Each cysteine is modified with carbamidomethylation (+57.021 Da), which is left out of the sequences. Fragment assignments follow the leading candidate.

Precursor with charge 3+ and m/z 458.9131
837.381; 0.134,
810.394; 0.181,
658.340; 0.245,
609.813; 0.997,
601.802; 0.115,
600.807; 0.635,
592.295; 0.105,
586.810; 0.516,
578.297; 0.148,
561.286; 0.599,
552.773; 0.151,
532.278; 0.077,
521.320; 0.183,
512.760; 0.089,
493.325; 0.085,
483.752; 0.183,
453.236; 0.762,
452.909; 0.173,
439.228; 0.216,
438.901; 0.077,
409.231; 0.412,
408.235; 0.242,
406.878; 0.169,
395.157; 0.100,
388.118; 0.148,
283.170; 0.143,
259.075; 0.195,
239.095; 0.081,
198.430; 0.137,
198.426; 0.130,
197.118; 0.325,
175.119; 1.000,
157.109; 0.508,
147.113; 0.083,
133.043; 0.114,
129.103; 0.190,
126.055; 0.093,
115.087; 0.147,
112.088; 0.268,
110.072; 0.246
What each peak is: 175.119 is y1 +R, 409.231 is y3 +PH, 283.170 is y4(2+) +R, 512.760 is y8(2+), 561.286 is y9(2+) +P, 609.813 is y10(2+) +P, 406.878 is y10(3+), 408.235 is b4, 521.320 is b5 +I, 810.394 is b7 +CE, 483.752 is b8(2+) +R, 532.278 is b9(2+) +P, 600.807 is b10(2+) +H, 157.109 is y1-H2O, 837.381 is y6-NH3, 552.773 is y9-NH3(2+), 592.295 is b10-NH3(2+), 493.325 is a5, 452.909 is p-H2O(3+), 453.236 is p-NH3(3+), 110.072 is immonium H, 112.088 is immonium R-NH3, 133.043 is immonium C(cam)
Candidate: RPPGICERPHR - very high
PTMs: only the fixed ones; Intensity explained: 72%; From protein: Lysine-specific demethylase 2B (KDM2B, Q8NHM5); Position in protein: 986-996; Protein's organism: Homo sapiens; Measured neutral mass: 1373.717 Da; Residues whose order the peaks leave open: C6-E7

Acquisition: In terms of species, the sample is from Homo sapiens. Sample details: strain: HEK293; material: cells; fraction: 06. Proteins were proteolysed with trypsin. These are HCD spectra.